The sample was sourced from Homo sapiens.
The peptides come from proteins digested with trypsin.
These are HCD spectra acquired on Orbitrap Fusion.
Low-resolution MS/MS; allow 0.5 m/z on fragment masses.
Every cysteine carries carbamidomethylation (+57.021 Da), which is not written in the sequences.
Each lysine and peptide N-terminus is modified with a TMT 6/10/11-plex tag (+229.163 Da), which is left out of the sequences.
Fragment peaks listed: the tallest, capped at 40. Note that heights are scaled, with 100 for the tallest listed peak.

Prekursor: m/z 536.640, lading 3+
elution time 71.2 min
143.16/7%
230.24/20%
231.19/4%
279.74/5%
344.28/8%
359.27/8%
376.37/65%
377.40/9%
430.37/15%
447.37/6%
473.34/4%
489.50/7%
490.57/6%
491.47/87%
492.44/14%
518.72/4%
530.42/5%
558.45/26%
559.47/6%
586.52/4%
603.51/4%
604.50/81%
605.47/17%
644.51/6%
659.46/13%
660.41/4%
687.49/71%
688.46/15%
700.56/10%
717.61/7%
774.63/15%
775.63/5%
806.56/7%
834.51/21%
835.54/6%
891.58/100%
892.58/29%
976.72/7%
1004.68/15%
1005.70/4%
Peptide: EAQEFGILDK (firm, 99%)
Theoretical neutral mass: 1606.8972 Da
Matched intensity: 87%
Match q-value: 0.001
Taxon: Homo sapiens
Marked peaks: 891.58: b6+ | 491.47: y2+ | 604.50: y3+ | 687.49: b4+ | 376.37: y1+ | 892.58: b6+ isotope | 558.45: b3+ | 834.51: b5+ | 605.47: y3+ isotope | 688.46: b4+ isotope | 1004.68: b7+ | 774.63: y5+ | 430.37: b2+ | 492.44: y2+ isotope | 659.46: a4+ | 700.56: y4-NH3+ | 377.40: y1+ isotope | 359.27: b1+ | 717.61: y4+ | 835.54: b5+ isotope | 530.42: a3+ | 775.63: y5+ isotope | 473.34: y2-H2O+ | 1005.70: b7+ isotope | 586.52: y3-H2O+